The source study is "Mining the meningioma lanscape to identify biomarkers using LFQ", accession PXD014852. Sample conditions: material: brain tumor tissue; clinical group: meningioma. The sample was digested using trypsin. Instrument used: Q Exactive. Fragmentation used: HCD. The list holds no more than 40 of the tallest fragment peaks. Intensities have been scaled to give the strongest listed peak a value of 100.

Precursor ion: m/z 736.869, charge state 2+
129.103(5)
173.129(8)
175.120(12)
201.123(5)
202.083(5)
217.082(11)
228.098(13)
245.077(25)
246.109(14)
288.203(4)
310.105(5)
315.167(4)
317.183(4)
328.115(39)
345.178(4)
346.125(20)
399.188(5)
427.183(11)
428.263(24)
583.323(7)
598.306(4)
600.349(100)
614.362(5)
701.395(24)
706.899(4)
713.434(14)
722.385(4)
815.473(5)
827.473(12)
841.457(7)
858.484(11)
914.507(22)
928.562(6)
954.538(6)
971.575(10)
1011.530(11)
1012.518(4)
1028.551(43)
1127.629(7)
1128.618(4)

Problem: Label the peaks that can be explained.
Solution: y1 (175.120), y2 (288.203), y5 (600.349), y6 (713.434), y7 (827.473), y8 (914.507), y9 (1028.551), y10 (1127.629), b2 (245.077), b3 (346.125), y5-NH3 (583.323), y9-NH3 (1011.530), b3-H2O (328.115), b4-H2O (427.183), a2 (217.082), internal TV-CO (173.129), internal TV (201.123), internal NS (202.083), internal TVN (315.167)

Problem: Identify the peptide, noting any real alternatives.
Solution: DETVNSNIPTNLR (very strong, 99%)

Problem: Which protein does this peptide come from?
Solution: Fibrinogen beta chain (FGB, P02675), residues 184 to 196.

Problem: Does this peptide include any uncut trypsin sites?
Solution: No site was missed.